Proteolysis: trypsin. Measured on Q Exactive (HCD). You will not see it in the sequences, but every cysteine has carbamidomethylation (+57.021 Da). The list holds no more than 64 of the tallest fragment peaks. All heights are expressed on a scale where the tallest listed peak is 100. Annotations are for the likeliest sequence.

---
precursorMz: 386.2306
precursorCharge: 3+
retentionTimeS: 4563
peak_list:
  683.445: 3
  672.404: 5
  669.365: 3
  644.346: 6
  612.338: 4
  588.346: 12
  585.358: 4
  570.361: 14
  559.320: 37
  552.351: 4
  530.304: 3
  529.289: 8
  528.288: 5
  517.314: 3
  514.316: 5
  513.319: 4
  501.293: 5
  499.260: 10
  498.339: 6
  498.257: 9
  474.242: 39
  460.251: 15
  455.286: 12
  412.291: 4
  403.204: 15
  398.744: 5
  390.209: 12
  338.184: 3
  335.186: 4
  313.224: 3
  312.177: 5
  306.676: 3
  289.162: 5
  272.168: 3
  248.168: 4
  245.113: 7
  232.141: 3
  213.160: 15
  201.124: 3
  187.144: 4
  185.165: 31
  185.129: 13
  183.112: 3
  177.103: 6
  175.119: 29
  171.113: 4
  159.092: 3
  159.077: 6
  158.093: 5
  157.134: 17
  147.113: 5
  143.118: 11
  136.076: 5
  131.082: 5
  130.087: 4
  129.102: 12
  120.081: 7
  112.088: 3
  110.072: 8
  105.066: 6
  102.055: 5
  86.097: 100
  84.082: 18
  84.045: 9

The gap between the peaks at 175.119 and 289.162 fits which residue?
A difference of 114.043 is observed; it matches asparagine (N), residue mass 114.043.

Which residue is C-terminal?
R, arginine.

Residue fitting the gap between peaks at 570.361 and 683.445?
The two peaks differ by 113.084; this matches leucine or isoleucine (L/I), residue mass 113.084.

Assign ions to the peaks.
84.08 (immonium K-NH3); 86.10 (immonium L/I); 112.09 (immonium R-NH3); 158.09 (y1-NH3); 175.12 (y1); 183.11 (b2-NH3); 248.17 (b5-H2O^2+); 289.16 (y2); 313.22 (b3); 403.20 (y3); 412.29 (b4); 474.24 (y4); 552.35 (b6-H2O); 570.36 (b6); 644.35 (y6); 683.45 (b7)

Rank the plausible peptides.
KALVTGIANNR (firm)

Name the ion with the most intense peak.
Assignment for m/z 86.097: immonium L/I, i.e. the immonium ion of leucine or isoleucine.

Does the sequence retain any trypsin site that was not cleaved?
Missed cleavage count: 1; located after K1.

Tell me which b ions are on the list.
b3, b4, b6 and b7.

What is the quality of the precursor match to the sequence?
From the calculated m/z, 386.2314, an error of -2.1 ppm follows.